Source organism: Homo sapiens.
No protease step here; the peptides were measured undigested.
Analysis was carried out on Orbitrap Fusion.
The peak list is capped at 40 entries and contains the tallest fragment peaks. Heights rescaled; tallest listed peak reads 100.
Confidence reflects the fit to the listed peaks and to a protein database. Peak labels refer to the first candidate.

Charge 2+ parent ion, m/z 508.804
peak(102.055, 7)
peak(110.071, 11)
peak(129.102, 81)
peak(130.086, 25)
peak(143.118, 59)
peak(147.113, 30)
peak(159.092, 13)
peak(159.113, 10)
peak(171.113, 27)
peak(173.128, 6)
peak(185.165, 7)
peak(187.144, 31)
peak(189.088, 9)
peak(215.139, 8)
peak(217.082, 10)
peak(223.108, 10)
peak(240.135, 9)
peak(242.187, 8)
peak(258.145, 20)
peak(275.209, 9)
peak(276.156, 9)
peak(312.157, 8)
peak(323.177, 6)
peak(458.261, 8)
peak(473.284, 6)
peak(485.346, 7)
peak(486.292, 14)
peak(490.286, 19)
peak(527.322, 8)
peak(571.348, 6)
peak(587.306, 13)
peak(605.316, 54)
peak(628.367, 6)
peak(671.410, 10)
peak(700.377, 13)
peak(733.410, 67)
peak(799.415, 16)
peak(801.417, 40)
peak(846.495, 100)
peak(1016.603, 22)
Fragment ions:
| m/z | ion |
|---|---|
| 147.113 | y1+ +K |
| 276.156 | y2+ +E |
| 490.286 | y4+ +TL |
| 605.316 | y5+ +D |
| 733.410 | y6+ +K |
| 846.495 | y7+ +L |
| 473.284 | y8++ +V |
| 171.113 | b2+ +AV |
| 527.322 | b5+ +LKD |
| 628.367 | b6+ +T |
| 129.102 | y1-H2O+ |
| 130.086 | y1-NH3+ |
| 258.145 | y2-H2O+ |
| 587.306 | y5-H2O+ |
| 143.118 | a2+ |
| 1016.603 | prec+ |
| 187.144 | internal TL-CO |
| 189.088 | internal DT-CO |
| 215.139 | internal TL |
| 217.082 | internal DT |
| 242.187 | internal LK |
| 458.261 | internal LKDT |
| 102.055 | imm E |
ID: AVLKDTLEK 99%
Modifications: none; Intensity explained: 76%; Bonds covered: 8 of 8; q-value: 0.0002; Species: Homo sapiens; Observed mass: 1015.593 Da